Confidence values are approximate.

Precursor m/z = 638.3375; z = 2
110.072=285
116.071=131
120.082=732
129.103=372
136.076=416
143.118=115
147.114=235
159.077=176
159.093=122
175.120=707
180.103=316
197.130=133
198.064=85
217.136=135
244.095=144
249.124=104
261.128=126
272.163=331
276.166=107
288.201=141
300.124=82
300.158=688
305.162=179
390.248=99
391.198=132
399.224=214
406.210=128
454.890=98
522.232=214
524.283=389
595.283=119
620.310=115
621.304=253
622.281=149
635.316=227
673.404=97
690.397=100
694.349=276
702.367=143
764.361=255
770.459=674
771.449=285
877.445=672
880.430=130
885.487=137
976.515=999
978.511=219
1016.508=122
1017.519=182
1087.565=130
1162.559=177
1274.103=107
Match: IE[Carbamidomethyl]VIEIMTDR, probability 0.65; or [Carbamidomethyl]-IEVIEIMTDR, probability 0.25
Too few site-determining ions to place the modification firmly.
Neutral mass: 1274.660 Da
Peak labels (first sequence):
ion	m/z
y1	175.120
a2	272.163
b2	300.158
y3	391.198
b3	399.224
y4	522.232
y5	635.316
y6	764.361
y7	877.445
b7	885.487
y8	976.515
y9	1162.559

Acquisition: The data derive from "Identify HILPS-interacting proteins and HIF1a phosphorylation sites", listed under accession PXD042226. The sample under study is from Homo sapiens. Recorded for this sample: material: RNA pull-down eluate; treatment: bait: biotinylated sense HILPS RNA. Peptides were produced with trypsin as the protease. Peptides were fragmented with HCD and the spectra were recorded on Q Exactive.